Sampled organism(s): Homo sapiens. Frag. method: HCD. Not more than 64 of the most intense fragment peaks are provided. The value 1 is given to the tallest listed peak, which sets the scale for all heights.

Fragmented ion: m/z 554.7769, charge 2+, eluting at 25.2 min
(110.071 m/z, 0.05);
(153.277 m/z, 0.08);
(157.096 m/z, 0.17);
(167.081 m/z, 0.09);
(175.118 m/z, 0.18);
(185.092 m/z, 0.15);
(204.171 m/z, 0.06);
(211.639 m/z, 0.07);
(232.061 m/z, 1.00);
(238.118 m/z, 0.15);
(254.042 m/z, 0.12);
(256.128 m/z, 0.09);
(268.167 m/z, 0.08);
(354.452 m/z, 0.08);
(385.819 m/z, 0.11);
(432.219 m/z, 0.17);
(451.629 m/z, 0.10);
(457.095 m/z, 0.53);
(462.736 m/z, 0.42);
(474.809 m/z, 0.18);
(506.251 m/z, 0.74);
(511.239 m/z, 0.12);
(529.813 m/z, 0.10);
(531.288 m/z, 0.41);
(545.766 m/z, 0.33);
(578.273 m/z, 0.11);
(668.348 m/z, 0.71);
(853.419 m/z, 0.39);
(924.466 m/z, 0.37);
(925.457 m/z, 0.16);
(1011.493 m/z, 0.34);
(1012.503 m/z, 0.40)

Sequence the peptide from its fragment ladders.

Precursor m/z 554.7769, charge 2+, neutral mass 1107.539 Da.

Here is the y series, read from the C-terminus and starting from water plus a proton (19.018):
y1 175.118: +156.100 = R
y3 432.219: +257.101 = a gap (could be A + W, or C(+57.02) + P, or E + Q, in either order)
y4 531.288: +99.069 = V
y5 668.348: +137.060 = H
y7 853.419: +185.071 = a gap (could be A + N, or G + Q, in either order)
y8 924.466: +71.047 = A
y9 1011.493: +87.027 = S
Last y ion to MH+: 97.05 = P

b ions in order from the N-terminus, measured from a proton (1.007):
b2 185.092: +184.085 = a gap (could be P + S, in either order)
b3 256.128: +71.036 = A
b? 578.273: +322.145 = an unassigned stretch

These singly charged ions give only part of the sequence: PSA<185.071>HV<257.101>R.

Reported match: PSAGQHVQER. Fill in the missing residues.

GQ weighs 185.080, for the gap of 185.071.
QE weighs 257.101, for the gap of 257.101.
Total: 1107.542 Da calculated, 1107.539 Da from the precursor.

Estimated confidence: very high
Peak assignments:
| m/z | ion |
|---|---|
| 110.071 | imm. H |
| 157.096 | a2 |
| 167.081 | b2-H2O |
| 175.118 | y1 |
| 185.092 | b2 |
| 238.118 | b3-H2O |
| 256.128 | b3 |
| 432.219 | y3 |
| 462.736 | y8²⁺ |
| 506.251 | y9²⁺ |
| 531.288 | y4 |
| 545.766 | precursor-H2O²⁺ |
| 578.273 | b6 |
| 668.348 | y5 |
| 853.419 | y7 |
| 924.466 | y8 |
| 1011.493 | y9 |
| 1012.503 | y9 M+1 |